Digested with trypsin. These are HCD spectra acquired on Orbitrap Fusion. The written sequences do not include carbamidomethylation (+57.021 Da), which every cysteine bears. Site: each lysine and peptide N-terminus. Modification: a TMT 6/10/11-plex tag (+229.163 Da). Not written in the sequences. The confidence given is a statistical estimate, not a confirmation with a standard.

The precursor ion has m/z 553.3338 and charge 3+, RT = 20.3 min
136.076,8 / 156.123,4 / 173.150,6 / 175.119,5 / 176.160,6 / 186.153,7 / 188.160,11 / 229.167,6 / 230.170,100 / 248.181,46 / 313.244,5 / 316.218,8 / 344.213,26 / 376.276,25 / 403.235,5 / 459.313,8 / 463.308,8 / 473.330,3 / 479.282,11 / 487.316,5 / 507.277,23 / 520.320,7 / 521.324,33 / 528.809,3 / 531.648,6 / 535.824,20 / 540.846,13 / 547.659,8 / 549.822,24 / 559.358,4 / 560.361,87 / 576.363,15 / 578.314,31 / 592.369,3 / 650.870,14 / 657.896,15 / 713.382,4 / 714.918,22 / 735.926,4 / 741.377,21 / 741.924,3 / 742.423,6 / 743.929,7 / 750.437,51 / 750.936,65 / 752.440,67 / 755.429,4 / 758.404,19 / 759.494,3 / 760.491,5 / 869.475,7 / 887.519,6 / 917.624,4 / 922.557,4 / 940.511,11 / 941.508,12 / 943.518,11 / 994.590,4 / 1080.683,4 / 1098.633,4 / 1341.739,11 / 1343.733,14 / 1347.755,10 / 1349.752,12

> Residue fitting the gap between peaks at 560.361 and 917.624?
Difference 357.263, in line with lysine (K) with a TMT 6/10/11-plex tag (residue mass 357.258).

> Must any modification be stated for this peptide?
No.

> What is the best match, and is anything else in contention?
NYAYKPSK - almost certain

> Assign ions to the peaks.
m/z 230.170: tag ion
m/z 560.361: y3
m/z 578.314: b3
m/z 344.213: b1
m/z 376.276: y1
m/z 549.822: b5 2+
m/z 507.277: b2
m/z 741.377: b4
m/z 576.363: y6 2+
m/z 657.896: y7 2+
m/z 540.846: y5 2+
m/z 479.282: a2
m/z 463.308: y2
m/z 547.659: p-NH3 3+
m/z 459.313: y4 2+
m/z 316.218: a1
m/z 136.076: imm. Y
m/z 755.429: internal YAYK
m/z 1080.683: y5
m/z 917.624: y4
m/z 713.382: a4
m/z 1098.633: b5
m/z 592.369: internal AYK

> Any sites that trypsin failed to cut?
There are none.

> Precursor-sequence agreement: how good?
The mass error is -0.7 ppm, as the calculated m/z is 553.3342.

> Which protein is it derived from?
Importin N-terminal domain-containing protein (Ipo11, A0ABK0LEZ4), residues 330 to 337 (shared; other genes: 2).

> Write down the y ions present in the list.
y1, y2, y3, y4, y5, y6 and y7.